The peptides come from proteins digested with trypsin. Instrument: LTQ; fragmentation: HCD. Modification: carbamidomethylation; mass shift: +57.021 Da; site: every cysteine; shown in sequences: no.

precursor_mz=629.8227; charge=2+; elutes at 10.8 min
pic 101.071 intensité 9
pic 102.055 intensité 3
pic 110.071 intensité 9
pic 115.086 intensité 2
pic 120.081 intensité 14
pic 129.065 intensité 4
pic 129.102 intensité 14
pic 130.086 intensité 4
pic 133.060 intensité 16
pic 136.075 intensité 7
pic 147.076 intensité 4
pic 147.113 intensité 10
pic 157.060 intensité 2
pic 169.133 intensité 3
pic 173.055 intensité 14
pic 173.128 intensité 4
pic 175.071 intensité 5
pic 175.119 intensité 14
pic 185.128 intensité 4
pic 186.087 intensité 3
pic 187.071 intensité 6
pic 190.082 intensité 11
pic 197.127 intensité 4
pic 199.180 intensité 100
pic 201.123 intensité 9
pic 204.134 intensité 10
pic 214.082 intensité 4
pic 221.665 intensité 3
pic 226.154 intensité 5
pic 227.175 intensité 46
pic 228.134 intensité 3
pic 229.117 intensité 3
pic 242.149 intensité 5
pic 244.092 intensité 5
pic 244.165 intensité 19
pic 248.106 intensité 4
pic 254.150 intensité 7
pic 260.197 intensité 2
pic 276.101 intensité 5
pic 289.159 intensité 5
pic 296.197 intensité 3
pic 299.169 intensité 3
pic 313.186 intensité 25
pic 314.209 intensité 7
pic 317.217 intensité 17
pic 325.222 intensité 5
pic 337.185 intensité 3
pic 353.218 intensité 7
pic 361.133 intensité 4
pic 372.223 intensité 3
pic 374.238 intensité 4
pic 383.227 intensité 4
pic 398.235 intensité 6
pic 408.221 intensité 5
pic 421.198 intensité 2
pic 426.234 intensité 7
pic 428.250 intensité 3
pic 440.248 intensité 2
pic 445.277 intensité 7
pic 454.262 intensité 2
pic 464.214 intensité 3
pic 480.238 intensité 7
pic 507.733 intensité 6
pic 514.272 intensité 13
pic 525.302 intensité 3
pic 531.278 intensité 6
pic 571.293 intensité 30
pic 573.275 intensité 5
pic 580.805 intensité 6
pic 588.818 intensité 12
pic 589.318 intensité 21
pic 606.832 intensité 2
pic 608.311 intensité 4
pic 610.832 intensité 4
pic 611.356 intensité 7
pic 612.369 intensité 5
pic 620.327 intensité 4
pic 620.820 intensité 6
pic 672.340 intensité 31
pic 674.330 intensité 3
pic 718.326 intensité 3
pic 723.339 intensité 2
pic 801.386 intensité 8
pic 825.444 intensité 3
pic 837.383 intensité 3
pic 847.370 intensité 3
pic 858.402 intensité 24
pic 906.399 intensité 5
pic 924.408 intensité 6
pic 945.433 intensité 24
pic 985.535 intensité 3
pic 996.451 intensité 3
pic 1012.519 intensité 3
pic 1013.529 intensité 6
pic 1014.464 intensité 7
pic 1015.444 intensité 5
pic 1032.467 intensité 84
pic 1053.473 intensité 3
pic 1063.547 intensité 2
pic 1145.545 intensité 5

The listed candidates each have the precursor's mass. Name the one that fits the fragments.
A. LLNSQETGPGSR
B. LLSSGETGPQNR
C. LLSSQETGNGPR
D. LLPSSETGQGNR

B

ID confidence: 99%
Interpreted peaks:
ion	m/z
immonium Q	101.071
immonium E	102.055
internal SS-CO	147.076
internal SS-H2O	157.060
internal LS-CO	173.128
internal SS	175.071
y1+	175.119
internal GE	187.071
a2+	199.180
internal LS	201.123
b2+	227.175
y2+	289.159
b3-H2O+	296.197
b3+	314.209
internal SSGE	361.133
b4-H2O+	383.227
b5-H2O+	440.248
y9-H2O++	464.214
y10-H2O++	507.733
y4+	514.272
y5+	571.293
y11++	573.275
parent-H2O++	620.820
y6+	672.340
y7+	801.386
y8+	858.402
y9+	945.433
y10-H2O+	1014.464
y10-NH3+	1015.444
y10+	1032.467
y11+	1145.545